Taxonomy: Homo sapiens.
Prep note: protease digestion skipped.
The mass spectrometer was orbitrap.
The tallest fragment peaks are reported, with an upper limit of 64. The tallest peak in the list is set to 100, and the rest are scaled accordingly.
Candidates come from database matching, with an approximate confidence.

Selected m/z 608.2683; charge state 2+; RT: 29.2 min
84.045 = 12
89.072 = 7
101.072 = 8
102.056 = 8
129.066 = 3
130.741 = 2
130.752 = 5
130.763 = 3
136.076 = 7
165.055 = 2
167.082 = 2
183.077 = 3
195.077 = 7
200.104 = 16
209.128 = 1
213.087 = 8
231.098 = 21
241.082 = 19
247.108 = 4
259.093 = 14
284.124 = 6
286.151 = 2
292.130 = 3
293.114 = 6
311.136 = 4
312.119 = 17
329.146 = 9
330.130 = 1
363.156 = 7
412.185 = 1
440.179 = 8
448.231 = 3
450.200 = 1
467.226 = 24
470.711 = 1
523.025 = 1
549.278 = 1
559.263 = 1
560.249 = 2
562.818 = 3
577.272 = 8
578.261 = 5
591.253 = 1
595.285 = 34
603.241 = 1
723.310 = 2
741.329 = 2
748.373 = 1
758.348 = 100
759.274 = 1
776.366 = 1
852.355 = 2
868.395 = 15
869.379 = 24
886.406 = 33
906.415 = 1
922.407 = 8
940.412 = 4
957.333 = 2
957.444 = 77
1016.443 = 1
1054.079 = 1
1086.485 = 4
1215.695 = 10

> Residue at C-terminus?
Tyrosine, Y.

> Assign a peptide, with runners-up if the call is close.
EEAQYQREY
P(correct): 99%

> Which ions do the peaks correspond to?
84.045 E-H2O immonium, 101.072 Q immonium, 102.056 a1, 136.076 Y immonium, 200.104 int. AQ, 231.098 a2, 241.082 b2-H2O, 259.093 b2, 286.151 int. RE, 292.130 int. QY, 293.114 y2-H2O, 311.136 int. EAQ-H2O, 312.119 b3-H2O, 329.146 int. EAQ, 330.130 b3, 440.179 b4-H2O, 448.231 int. YQR, 450.200 y3-NH3, 467.226 y3, 470.711 y7-NH3(2+), 577.272 y4-H2O, 578.261 y4-NH3, 595.285 y4, 603.241 b5-H2O, 758.348 y5, 868.395 y6-H2O, 869.379 y6-NH3, 886.406 y6, 940.412 y7-NH3, 957.444 y7, 1016.443 b8-H2O, 1086.485 y8

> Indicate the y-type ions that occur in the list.
y3, y4, y5, y6, y7 and y8.

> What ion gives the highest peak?
m/z 758.348 is identified as y5, representing the last 5 residues (YQREY), charge 1+.

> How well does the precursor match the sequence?
Using the theoretical m/z of 608.2675, one obtains an error of +1.4 ppm.